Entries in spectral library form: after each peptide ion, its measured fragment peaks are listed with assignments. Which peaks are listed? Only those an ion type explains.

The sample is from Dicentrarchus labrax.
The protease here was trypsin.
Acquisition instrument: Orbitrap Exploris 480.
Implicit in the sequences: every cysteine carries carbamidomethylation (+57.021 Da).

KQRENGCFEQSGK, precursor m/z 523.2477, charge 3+
x = 120.081; height = 326; label = b2-H2O 2+ | x = 129.103; height = 983; label = y1-H2O | x = 130.087; height = 256; label = y1-NH3 |
x = 133.043; height = 90; label = Imm-C(cam) | x = 147.113; height = 304; label = y1 | x = 186.124; height = 116; label = y2-H2O |
x = 198.088; height = 36; label = int. QS-H2O | x = 204.135; height = 372; label = y2 | x = 216.099; height = 35; label = int. QS |
x = 273.156; height = 36; label = y3-H2O | x = 277.119; height = 66; label = int. FE | x = 291.167; height = 384; label = y3 |
x = 320.167; height = 107; label = b5-NH3 2+ | x = 348.177; height = 78; label = y6 2+ | x = 348.676; height = 95; label = b6-NH3 2+ |
x = 357.190; height = 107; label = b6 2+ | x = 401.216; height = 73; label = y4-H2O | x = 402.200; height = 178; label = y4-NH3 |
x = 419.226; height = 190; label = y4 | x = 428.195; height = 38; label = y7 2+ | x = 428.691; height = 159; label = b7-NH3 2+ |
x = 437.206; height = 154; label = b7 2+ | x = 502.225; height = 109; label = b8-NH3 2+ | x = 510.739; height = 109; label = b8 2+ |
x = 517.246; height = 118; label = precursor-H2O 3+ | x = 517.574; height = 999; label = precursor-NH3 3+ | x = 528.251; height = 30; label = int. QREN |
x = 530.256; height = 110; label = y5-H2O | x = 548.269; height = 256; label = y5 | x = 566.749; height = 152; label = b9-NH3 2+ |
x = 575.259; height = 269; label = b9 2+ | x = 630.778; height = 83; label = b10-NH3 2+ | x = 639.296; height = 121; label = b10 2+ |
x = 647.287; height = 30; label = y11-H2O 2+ | x = 647.782; height = 41; label = y11-NH3 2+ | x = 656.288; height = 180; label = y11 2+ |
x = 674.290; height = 62; label = b11-NH3 2+ | x = 678.318; height = 39; label = y6-NH3 | x = 682.800; height = 51; label = b11 2+ |
x = 695.338; height = 406; label = y6 | x = 702.312; height = 29; label = b12-H2O 2+ | x = 702.807; height = 108; label = b12-NH3 2+ |
x = 711.315; height = 241; label = b12 2+ | x = 711.813; height = 357; label = y12-NH3 2+ | x = 720.322; height = 720; label = y12 2+ |
x = 855.369; height = 60; label = y7 | x = 856.378; height = 92; label = b7-NH3 | x = 873.399; height = 29; label = b7 |
x = 912.394; height = 76; label = y8 | x = 1132.485; height = 59; label = b9-NH3
ID confidence: 99%

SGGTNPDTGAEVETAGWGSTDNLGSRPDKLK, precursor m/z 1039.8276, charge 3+
x = 129.102; height = 31; label = y1-H2O | x = 131.081; height = 40; label = int. GT-CO | x = 145.061; height = 59; label = b2 |
x = 147.113; height = 36; label = y1 | x = 159.076; height = 43; label = int. GT | x = 159.092; height = 42; label = Imm-W |
x = 198.087; height = 33; label = int. TN-H2O | x = 202.083; height = 133; label = b3 | x = 213.086; height = 59; label = int. PD |
x = 216.098; height = 82; label = int. TN | x = 255.109; height = 49; label = int. GTN-H2O | x = 258.108; height = 35; label = int. GAE |
x = 273.120; height = 70; label = int. GTN | x = 275.135; height = 46; label = a4 | x = 285.119; height = 173; label = b4-H2O |
x = 303.130; height = 147; label = b4 | x = 314.136; height = 67; label = int. PDT | x = 327.131; height = 58; label = int. NPD |
x = 388.292; height = 142; label = y3 | x = 399.162; height = 281; label = b5-H2O | x = 400.147; height = 147; label = b5-NH3 |
x = 417.172; height = 175; label = b5 | x = 564.329; height = 46; label = y10 2+ | x = 571.238; height = 80; label = int. PDTGAE |
x = 600.372; height = 53; label = y5 | x = 629.249; height = 33; label = b7 | x = 730.303; height = 43; label = b8 |
x = 744.395; height = 69; label = y14 2+ | x = 865.946; height = 88; label = y16 2+ | x = 951.988; height = 77; label = y18 2+ |
x = 952.494; height = 112; label = y18 2+ 13C | x = 1007.982; height = 34; label = y19-NH3 2+ | x = 1016.505; height = 148; label = y19 2+ |
x = 1057.539; height = 32; label = y20-NH3 2+ | x = 1066.051; height = 128; label = y20 2+ | x = 1121.555; height = 37; label = y21-H2O 2+ |
x = 1127.653; height = 107; label = y10 | x = 1130.575; height = 130; label = y21 2+ | x = 1166.088; height = 107; label = y22 2+ |
x = 1185.587; height = 36; label = y23-H2O 2+ | x = 1194.595; height = 309; label = y23 2+ | x = 1242.678; height = 35; label = y11 |
x = 1245.120; height = 225; label = y24 2+ | x = 1293.619; height = 32; label = y25-H2O 2+ | x = 1342.157; height = 145; label = y26-H2O 2+ |
x = 1351.162; height = 999; label = y26 2+ | x = 1399.660; height = 33; label = y27-NH3 2+ | x = 1408.189; height = 69; label = y27 2+ |
x = 1487.776; height = 102; label = y14 | x = 1488.784; height = 108; label = y14 13C | x = 1730.880; height = 78; label = y16 |
x = 1801.904; height = 43; label = y17 | x = 1902.951; height = 42; label = y18
ID confidence: 99%

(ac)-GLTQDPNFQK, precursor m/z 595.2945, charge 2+
x = 120.081; height = 999; label = Imm-F | x = 129.102; height = 715; label = y1-H2O | x = 130.086; height = 267; label = y1-NH3 |
x = 147.113; height = 566; label = y1 | x = 213.124; height = 298; label = b2 | x = 257.161; height = 60; label = y2-H2O |
x = 258.144; height = 120; label = y2-NH3 | x = 275.172; height = 113; label = y2 | x = 296.161; height = 174; label = b3-H2O |
x = 314.173; height = 108; label = b3 | x = 345.138; height = 123; label = int. TQD | x = 359.170; height = 70; label = int. PNF |
x = 422.237; height = 97; label = y3 | x = 474.198; height = 76; label = int. DPNF | x = 487.233; height = 80; label = int. PNFQ |
x = 536.279; height = 62; label = y4 | x = 539.249; height = 85; label = b5-H2O | x = 616.308; height = 84; label = y5-NH3 |
x = 633.336; height = 782; label = y5 | x = 748.363; height = 316; label = y6 | x = 859.400; height = 178; label = y7-NH3 |
x = 876.424; height = 152; label = y7 | x = 977.469; height = 134; label = y8
ID confidence: 99%

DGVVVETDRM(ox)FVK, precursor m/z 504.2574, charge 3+
x = 120.081; height = 285; label = Imm-F | x = 129.102; height = 999; label = y1-H2O | x = 130.086; height = 242; label = y1-NH3 |
x = 145.061; height = 172; label = a2 | x = 147.113; height = 650; label = y1 | x = 173.056; height = 245; label = b2 |
x = 244.130; height = 296; label = a3 | x = 246.181; height = 74; label = y2 | x = 272.124; height = 331; label = b3 |
x = 456.734; height = 89; label = y7 2+ | x = 521.255; height = 230; label = y8 2+ | x = 538.790; height = 313; label = y9-CH4SO 2+ |
x = 570.790; height = 624; label = y9 2+ | x = 588.325; height = 384; label = y10-CH4SO 2+ | x = 620.324; height = 769; label = y10 2+ |
x = 669.861; height = 61; label = y11 2+ | x = 848.459; height = 77; label = y7-CH4SO | x = 912.459; height = 102; label = y7 |
x = 977.508; height = 172; label = y8-CH4SO | x = 1041.505; height = 161; label = y8 | x = 1076.580; height = 49; label = y9-CH4SO
ID confidence: 99%

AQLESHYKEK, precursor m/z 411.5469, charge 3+
x = 129.102; height = 757; label = y1-H2O | x = 130.086; height = 291; label = y1-NH3 | x = 136.076; height = 64; label = Imm-Y |
x = 147.113; height = 519; label = y1 | x = 172.108; height = 68; label = a2 | x = 183.077; height = 576; label = b2-NH3 |
x = 200.103; height = 666; label = b2 | x = 258.145; height = 204; label = y2-H2O | x = 276.156; height = 218; label = y2 |
x = 336.130; height = 47; label = int. ESH-H2O | x = 352.690; height = 157; label = y5 2+ | x = 354.144; height = 62; label = int. ESH |
x = 387.199; height = 141; label = y6-H2O 2+ | x = 388.164; height = 48; label = int. SHY | x = 396.206; height = 504; label = y6 2+ |
x = 404.253; height = 176; label = y3 | x = 451.722; height = 411; label = y7-H2O 2+ | x = 460.729; height = 244; label = y7 2+ |
x = 508.261; height = 164; label = y8-H2O 2+ | x = 516.254; height = 71; label = int. SHYK | x = 517.270; height = 806; label = y8 2+ |
x = 549.301; height = 56; label = y4-H2O | x = 567.313; height = 373; label = y4 | x = 572.295; height = 179; label = y9-H2O 2+ |
x = 572.787; height = 999; label = y9-NH3 2+ | x = 686.368; height = 58; label = y5-H2O | x = 704.377; height = 116; label = y5 |
x = 791.408; height = 427; label = y6 | x = 902.448; height = 64; label = y7-H2O | x = 920.446; height = 195; label = y7
ID confidence: 99%

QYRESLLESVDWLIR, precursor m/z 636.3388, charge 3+
x = 136.076; height = 80; label = Imm-Y | x = 158.092; height = 21; label = y1-NH3 | x = 159.092; height = 189; label = Imm-W |
x = 159.113; height = 168; label = int. SV-CO | x = 173.129; height = 23; label = int. SL-CO | x = 175.119; height = 263; label = y1 |
x = 187.107; height = 81; label = int. SV | x = 199.072; height = 76; label = int. ES-H2O | x = 199.181; height = 37; label = int. LL-CO |
x = 201.123; height = 30; label = int. SL | x = 215.103; height = 33; label = int. VD | x = 215.140; height = 63; label = int. LE-CO |
x = 217.083; height = 34; label = int. ES | x = 227.175; height = 28; label = int. LL | x = 243.134; height = 85; label = int. LE |
x = 271.177; height = 53; label = y2-NH3 | x = 274.120; height = 32; label = b2-H2O | x = 280.132; height = 31; label = b4-H2O 2+ |
x = 285.672; height = 27; label = y4-NH3 2+ | x = 288.203; height = 185; label = y2 | x = 302.112; height = 31; label = int. DW |
x = 323.650; height = 48; label = b5-H2O 2+ | x = 332.658; height = 34; label = b5 2+ | x = 380.193; height = 73; label = b6-H2O 2+ |
x = 389.197; height = 64; label = b6 2+ | x = 401.182; height = 26; label = int. VDW | x = 401.287; height = 207; label = y3 |
x = 415.199; height = 25; label = int. DWL | x = 436.735; height = 67; label = b7-H2O 2+ | x = 445.740; height = 44; label = b7 2+ |
x = 448.227; height = 23; label = b3 | x = 501.256; height = 134; label = b8-H2O 2+ | x = 510.262; height = 57; label = b8 2+ |
x = 544.772; height = 105; label = b9-H2O 2+ | x = 570.346; height = 23; label = y4-NH3 | x = 587.366; height = 643; label = y4 |
x = 630.332; height = 45; label = precursor-H2O 3+ | x = 646.294; height = 45; label = b5-H2O | x = 647.276; height = 95; label = b5-NH3 |
x = 651.818; height = 42; label = b11-H2O 2+ | x = 664.305; height = 180; label = b5 | x = 702.393; height = 999; label = y5 |
x = 749.395; height = 205; label = a6 | x = 759.384; height = 87; label = b6-H2O | x = 760.365; height = 233; label = b6-NH3 |
x = 777.388; height = 833; label = b6 | x = 801.464; height = 287; label = y6 | x = 808.443; height = 24; label = y13 2+ |
x = 862.477; height = 125; label = a7 | x = 870.490; height = 28; label = y7-H2O | x = 872.470; height = 37; label = b7-H2O |
x = 873.448; height = 129; label = b7-NH3 | x = 888.494; height = 777; label = y7 | x = 890.478; height = 422; label = b7 |
x = 991.517; height = 40; label = a8 | x = 999.522; height = 168; label = y8-H2O | x = 1017.538; height = 470; label = y8 |
x = 1019.522; height = 237; label = b8 | x = 1078.552; height = 43; label = a9 | x = 1088.540; height = 158; label = b9-H2O |
x = 1089.528; height = 74; label = b9-NH3 | x = 1106.554; height = 113; label = b9 | x = 1130.616; height = 80; label = y9
ID confidence: 99%